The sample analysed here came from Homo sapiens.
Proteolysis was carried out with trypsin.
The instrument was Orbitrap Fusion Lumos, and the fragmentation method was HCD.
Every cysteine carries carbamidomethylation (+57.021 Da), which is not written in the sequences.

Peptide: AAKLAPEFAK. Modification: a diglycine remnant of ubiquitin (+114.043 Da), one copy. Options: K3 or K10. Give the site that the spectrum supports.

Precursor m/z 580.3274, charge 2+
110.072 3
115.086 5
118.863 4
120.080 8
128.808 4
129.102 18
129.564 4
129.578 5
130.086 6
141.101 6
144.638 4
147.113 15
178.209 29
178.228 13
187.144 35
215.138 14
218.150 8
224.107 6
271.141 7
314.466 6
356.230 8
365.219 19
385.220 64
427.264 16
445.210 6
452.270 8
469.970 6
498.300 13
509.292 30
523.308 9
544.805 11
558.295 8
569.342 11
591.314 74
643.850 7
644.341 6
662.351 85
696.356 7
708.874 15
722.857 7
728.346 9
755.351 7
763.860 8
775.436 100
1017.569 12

The site is K3: AAK(+114.04)LAPEFAK. With the modification on K3 there is a fit to y5+ at 591.314, y6+ at 662.351 and y7+ at 775.436; with it on K10 there is not.

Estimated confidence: 99%
Labelled peaks:
* 115.086 = a2+
* 120.080 = F immonium
* 129.102 = y1-H2O+
* 130.086 = y1-NH3+
* 147.113 = y1+
* 218.150 = y2+
* 356.230 = internal-K(+114.04)L
* 365.219 = y3+
* 385.220 = b3+
* 427.264 = internal-AK(+114.04)L
* 445.210 = internal-APEF
* 498.300 = b4+
* 509.292 = y8++
* 544.805 = y9++
* 569.342 = b5+
* 591.314 = y5+
* 644.341 = y6-H2O+
* 662.351 = y6+
* 775.436 = y7+
* 1017.569 = y8+